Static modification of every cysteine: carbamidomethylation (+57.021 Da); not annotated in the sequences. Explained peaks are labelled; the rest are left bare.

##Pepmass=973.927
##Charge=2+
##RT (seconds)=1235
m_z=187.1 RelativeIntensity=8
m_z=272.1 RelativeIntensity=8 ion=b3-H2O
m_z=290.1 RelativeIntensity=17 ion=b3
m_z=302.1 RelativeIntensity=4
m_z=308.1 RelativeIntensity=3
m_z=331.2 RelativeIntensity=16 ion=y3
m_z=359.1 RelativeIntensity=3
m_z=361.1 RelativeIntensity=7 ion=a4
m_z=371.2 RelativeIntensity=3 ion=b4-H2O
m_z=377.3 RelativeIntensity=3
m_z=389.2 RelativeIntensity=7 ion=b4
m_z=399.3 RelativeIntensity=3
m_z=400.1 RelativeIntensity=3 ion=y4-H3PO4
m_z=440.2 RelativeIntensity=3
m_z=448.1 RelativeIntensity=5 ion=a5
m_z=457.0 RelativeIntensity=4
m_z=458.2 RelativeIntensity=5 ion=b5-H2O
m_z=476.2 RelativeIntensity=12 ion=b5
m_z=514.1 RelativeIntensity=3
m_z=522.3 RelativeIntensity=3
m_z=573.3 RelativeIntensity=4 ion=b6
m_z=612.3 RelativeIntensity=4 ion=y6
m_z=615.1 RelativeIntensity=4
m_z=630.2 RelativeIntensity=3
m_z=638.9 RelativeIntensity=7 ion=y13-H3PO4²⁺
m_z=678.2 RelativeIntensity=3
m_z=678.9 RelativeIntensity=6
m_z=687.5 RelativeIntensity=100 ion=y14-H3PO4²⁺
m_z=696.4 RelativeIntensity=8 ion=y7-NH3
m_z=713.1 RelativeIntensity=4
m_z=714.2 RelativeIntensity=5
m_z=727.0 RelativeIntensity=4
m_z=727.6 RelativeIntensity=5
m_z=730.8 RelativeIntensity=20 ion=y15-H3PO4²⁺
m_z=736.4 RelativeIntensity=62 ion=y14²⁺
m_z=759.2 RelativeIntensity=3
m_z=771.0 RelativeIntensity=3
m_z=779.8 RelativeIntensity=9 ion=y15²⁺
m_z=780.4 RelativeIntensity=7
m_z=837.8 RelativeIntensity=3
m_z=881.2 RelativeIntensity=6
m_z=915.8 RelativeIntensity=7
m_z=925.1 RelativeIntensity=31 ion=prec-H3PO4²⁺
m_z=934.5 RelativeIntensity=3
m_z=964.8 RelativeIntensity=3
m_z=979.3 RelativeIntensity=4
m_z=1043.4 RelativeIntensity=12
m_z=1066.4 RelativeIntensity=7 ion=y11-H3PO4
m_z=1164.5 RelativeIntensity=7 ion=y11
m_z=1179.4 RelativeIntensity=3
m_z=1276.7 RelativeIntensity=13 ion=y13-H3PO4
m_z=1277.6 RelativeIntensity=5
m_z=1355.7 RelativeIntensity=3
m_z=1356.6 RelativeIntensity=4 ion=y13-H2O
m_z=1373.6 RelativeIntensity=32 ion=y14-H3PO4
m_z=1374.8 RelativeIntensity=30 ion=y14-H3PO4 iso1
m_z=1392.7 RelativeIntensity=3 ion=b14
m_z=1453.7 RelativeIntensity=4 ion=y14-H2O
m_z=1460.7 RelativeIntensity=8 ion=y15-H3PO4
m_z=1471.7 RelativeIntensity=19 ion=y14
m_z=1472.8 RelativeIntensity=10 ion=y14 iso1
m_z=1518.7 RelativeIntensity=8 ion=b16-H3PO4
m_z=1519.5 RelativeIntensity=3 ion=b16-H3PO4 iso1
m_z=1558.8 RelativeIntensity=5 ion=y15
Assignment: SSDVSPPLGQHETGGS[+79.9663]PSK
ID confidence: 0.95
Formula: C77H124N23O34P
Calculated mass: 1945.8419 Da
Intensity explained: 78%
Bond coverage: 8 of 18
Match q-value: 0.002
Protein: Serine/threonine-protein kinase Nek1 (NEK1, Q96PY6)
Position in protein: 649-667
Order taken from the database: S1-D3, P7-L8, G9-T13, G15-S16, P17-K19

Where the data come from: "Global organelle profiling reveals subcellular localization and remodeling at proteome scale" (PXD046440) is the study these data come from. Organisms in this study: Homo sapiens and Human coronavirus OC43. The study maps the subcellular location of human proteins by immuno-capture of organelles and subcellular structures from HEK293 cells carrying CRISPR-introduced endogenous tags, followed by mass spectrometry. It also profiles how protein localization changes after infection with coronavirus OC43. A centrifugation-based nuclear/organelle/cytosol fractionation complements the immunoprecipitations. Sample details: strain: HEK293; material: cells. The digest was prepared with trypsin. Fragmentation: HCD; instrument: Orbitrap Fusion Lumos. Fragments were measured at unit resolution, so match them within 0.5 m/z.